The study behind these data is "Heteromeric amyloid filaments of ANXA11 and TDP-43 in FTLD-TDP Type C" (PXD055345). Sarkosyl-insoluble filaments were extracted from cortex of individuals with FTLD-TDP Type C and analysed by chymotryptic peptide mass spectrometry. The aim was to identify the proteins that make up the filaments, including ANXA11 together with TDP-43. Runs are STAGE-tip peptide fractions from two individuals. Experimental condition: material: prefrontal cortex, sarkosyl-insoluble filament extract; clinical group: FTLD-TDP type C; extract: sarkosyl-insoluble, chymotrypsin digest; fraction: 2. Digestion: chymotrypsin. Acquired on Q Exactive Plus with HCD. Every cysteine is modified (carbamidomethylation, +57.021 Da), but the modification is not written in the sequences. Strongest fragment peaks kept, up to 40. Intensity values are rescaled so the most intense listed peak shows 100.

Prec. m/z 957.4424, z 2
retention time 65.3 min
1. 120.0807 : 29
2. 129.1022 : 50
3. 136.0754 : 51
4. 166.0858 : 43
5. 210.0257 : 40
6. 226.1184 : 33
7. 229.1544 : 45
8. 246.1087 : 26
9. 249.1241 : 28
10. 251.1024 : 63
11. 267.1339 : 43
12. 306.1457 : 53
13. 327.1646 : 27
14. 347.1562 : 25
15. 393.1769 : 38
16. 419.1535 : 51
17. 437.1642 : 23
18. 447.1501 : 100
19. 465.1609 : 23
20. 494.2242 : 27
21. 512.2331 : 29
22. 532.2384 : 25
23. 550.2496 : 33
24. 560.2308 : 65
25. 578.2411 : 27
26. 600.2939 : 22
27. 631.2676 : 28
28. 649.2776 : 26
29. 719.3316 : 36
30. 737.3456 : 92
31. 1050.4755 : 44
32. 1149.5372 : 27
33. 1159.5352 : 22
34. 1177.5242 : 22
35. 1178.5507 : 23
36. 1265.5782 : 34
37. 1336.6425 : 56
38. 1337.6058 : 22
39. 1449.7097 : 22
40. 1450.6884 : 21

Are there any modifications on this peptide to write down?
Yes - deamidation on N3.

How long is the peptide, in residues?
Its length is 18 residues.

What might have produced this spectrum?
EGN(deam)YLASKPDTPQTSGTF
Posterior probability: 0.95
Not ruled out: nothing close

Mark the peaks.
120.0807 = imm F, 136.0754 = imm Y, 166.0858 = y1, 226.1184 = int(PQ), 246.1087 = int(TSG), 249.1241 = y2-H2O, 267.1339 = y2, 306.1457 = y3-H2O, 327.1646 = int(TPQ), 347.1562 = int(TSGT), 393.1769 = y4-H2O, 437.1642 = a4, 447.1501 = b4-H2O, 465.1609 = b4, 494.2242 = y5-H2O, 512.2331 = y5, 550.2496 = a5, 560.2308 = b5-H2O, 578.2411 = b5, 631.2676 = b6-H2O, 649.2776 = b6, 719.3316 = y7-H2O, 737.3456 = y7, 1050.4755 = y10, 1149.5372 = a11, 1159.5352 = b11-H2O, 1177.5242 = b11, 1178.5507 = y11, 1265.5782 = y12, 1336.6425 = y13, 1449.7097 = y14

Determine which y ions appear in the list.
y1, y2, y5, y7, y10, y11, y12, y13 and y14.

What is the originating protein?
Unconventional myosin-Id (MYO1D, O94832), residues 824 to 841.

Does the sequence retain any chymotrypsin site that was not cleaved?
The sequence shows 2: after Y4 and L5.